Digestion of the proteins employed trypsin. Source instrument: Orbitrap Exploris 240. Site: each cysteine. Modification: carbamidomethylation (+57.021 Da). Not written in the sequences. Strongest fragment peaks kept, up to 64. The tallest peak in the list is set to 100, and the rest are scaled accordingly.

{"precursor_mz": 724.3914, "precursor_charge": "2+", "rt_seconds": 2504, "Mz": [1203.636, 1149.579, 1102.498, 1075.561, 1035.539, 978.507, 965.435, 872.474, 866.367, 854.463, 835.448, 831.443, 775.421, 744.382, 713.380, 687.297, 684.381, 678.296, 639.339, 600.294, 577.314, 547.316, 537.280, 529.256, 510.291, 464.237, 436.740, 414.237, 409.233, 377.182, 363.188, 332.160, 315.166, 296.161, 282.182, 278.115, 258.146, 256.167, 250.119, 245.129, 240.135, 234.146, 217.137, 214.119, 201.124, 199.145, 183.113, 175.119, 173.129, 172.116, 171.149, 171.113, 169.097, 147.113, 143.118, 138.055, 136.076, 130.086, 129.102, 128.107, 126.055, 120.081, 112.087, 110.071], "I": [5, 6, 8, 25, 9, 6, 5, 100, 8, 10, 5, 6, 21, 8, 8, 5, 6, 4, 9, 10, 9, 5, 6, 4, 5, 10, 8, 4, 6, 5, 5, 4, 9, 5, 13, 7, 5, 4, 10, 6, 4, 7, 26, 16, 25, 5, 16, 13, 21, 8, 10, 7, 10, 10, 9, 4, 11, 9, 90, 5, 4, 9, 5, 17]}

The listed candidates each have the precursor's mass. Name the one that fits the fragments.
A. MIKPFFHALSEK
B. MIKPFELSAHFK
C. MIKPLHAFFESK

A
Number of matched b and y ions: 9 for A, 6 for B and 7 for C.

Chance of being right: 99%
Labelled peaks: 110.07 = imm(H), 120.08 = imm(F), 129.10 = y1-H2O, 130.09 = y1-NH3, 147.11 = y1, 217.14 = a2, 245.13 = b2, 258.15 = y2-H2O, 363.19 = y3, 547.32 = y5, 684.38 = y6, 831.44 = y7, 978.51 = y8, 1075.56 = y9, 1203.64 = y10